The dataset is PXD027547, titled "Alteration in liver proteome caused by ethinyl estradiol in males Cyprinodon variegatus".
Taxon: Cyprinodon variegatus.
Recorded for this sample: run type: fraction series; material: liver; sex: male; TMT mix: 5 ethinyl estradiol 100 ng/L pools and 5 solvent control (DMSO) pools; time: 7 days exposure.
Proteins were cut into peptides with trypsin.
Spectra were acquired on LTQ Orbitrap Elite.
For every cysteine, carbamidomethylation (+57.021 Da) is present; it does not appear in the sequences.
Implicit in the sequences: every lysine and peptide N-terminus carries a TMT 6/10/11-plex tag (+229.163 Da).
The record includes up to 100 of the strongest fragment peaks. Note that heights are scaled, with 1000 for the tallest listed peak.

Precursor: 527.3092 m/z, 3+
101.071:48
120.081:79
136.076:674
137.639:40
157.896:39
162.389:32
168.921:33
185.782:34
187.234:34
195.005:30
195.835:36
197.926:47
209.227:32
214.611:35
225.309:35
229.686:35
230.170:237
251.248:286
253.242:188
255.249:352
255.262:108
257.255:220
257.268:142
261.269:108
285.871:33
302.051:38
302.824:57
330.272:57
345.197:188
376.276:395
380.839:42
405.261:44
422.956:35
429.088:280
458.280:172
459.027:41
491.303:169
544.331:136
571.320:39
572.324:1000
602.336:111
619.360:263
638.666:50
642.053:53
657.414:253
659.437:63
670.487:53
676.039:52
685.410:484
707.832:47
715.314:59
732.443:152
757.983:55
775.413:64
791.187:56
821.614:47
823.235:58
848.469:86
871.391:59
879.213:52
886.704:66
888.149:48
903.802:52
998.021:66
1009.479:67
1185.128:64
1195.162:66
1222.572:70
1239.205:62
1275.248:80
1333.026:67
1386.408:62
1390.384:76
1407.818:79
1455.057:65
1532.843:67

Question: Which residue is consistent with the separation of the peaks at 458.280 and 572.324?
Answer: The peaks are 114.044 apart, matching asparagine (N) with residue mass 114.043.

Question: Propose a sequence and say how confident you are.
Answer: DLNLYLQDK [99%]

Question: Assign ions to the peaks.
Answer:
376.276: y(1)
491.303: y(2)
619.360: y(3)
732.443: y(4)
345.197: b(1)
458.280: b(2)
572.324: b(3)
685.410: b(4)
848.469: b(5)
602.336: y(3)-NH3
544.331: a(3)
657.414: a(4)
101.071: immonium Q
136.076: immonium Y
230.170: whole tag

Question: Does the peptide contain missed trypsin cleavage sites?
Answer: None.

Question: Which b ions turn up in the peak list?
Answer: b1, b2, b3, b4 and b5.

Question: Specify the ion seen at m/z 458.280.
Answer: m/z: 458.280 | Ion: b(2) | Description: the first 2 residues (DL), charge 1+